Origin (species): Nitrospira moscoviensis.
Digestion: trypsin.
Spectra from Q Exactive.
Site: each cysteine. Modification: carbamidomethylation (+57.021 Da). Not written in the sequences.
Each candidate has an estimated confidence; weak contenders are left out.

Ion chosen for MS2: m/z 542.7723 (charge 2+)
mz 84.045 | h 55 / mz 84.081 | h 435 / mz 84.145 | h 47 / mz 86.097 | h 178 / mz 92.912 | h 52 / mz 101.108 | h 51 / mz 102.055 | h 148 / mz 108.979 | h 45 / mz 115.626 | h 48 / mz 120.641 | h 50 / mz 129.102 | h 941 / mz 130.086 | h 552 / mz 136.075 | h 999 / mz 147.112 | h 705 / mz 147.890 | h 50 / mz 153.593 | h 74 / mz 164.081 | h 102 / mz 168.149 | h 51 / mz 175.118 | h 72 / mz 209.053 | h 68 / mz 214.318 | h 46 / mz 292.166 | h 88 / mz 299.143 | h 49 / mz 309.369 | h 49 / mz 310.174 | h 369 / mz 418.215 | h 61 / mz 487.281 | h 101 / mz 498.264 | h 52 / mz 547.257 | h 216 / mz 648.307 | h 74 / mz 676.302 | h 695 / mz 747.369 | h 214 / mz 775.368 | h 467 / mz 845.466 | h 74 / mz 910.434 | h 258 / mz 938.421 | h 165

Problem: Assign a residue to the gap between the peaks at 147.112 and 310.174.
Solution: The spacing comes out at 163.062. That corresponds to tyrosine (Y), residue mass 163.063.

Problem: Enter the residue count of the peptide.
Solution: Residues: 8.

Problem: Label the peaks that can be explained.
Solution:
E-H2O immonium 84.045
K-NH3 immonium 84.081
K immonium 101.108
E immonium 102.055
y1-H2O 129.102
y1-NH3 130.086
Y immonium 136.075
y1 147.112
y2-H2O 292.166
y2 310.174
b3 418.215
b4 547.257
a5 648.307
b5 676.302
a6 747.369
b6 775.368
y7-H2O 910.434
b7 938.421

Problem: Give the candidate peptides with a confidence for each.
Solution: RFNEEVYK
Est. probability: 99%

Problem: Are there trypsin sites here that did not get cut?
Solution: 1 altogether: after R1.